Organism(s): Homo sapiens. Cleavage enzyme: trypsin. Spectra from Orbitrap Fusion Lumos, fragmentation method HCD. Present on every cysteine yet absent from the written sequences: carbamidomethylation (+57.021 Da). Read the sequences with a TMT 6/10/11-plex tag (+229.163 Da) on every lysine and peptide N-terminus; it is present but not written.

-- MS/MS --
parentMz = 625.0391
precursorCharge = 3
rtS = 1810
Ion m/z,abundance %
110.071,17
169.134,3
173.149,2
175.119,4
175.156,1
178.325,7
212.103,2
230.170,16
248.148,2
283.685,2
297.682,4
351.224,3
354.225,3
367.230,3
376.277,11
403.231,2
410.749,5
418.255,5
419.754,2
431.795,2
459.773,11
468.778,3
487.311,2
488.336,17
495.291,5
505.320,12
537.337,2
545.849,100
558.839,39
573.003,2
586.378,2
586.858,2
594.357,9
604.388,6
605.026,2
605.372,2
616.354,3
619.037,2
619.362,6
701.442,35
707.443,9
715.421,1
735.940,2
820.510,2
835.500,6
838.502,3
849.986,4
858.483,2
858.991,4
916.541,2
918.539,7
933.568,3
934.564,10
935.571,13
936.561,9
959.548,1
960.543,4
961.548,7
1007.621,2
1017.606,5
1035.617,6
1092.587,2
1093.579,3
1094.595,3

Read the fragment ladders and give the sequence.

With m/z 625.0391 and charge 3+, the precursor has a neutral mass of 1872.095 Da.

y fragments, read from the C-terminus, starting with one water and one proton (19.018):
y1 376.277: +357.259 = K(+229.16)
y2 505.320: +129.043 = E
y3 604.388: +99.068 = V
y4 701.442: +97.054 = P
y5 838.502: +137.060 = H
Beyond the last y ion, up to the whole peptide (MH+): 1034.60 = unidentified residues

b-ion ladder, read starting at the N-terminus, from a single proton (1.007):
b1 367.230: +366.223 = H with the terminal +229.16
b2 495.291: +128.061 = Q
b3 594.357: +99.066 = V
b4 707.443: +113.086 = L/I
b5 835.500: +128.057 = Q
b7 1035.617: +200.117 = a gap (could be L/I + S, or T + V, in either order)

These steps get as far as HQVLQ<gap 200.117>HPVEK, leaving the gaps open. L is written for L/I.

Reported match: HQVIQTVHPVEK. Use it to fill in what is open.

TV accounts for the 200.117 gap (calc. 200.116).
The whole peptide comes to 1872.099 Da, against 1872.095 measured.

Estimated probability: 0.99
Identified fragments:
ion	m/z
y1	376.277
y2	505.320
y3	604.388
y4	701.442
y4^2+	351.224
y5	838.502
y5^2+	419.754
b1	367.230
b2	495.291
b2^2+	248.148
b3	594.357
b3^2+	297.682
b4	707.443
b4^2+	354.225
b5	835.500
b5^2+	418.255
b6^2+	468.778
b7	1035.617
y2-H2O	487.311
y3-H2O	586.378
y5-H2O^2+	410.749
b6-H2O	918.539
b6-H2O^2+	459.773
b7-H2O	1017.606
a7	1007.621
parent-H2O^3+	619.037
parent-NH3^3+	619.362
H immonium	110.071
cleaved tag	230.170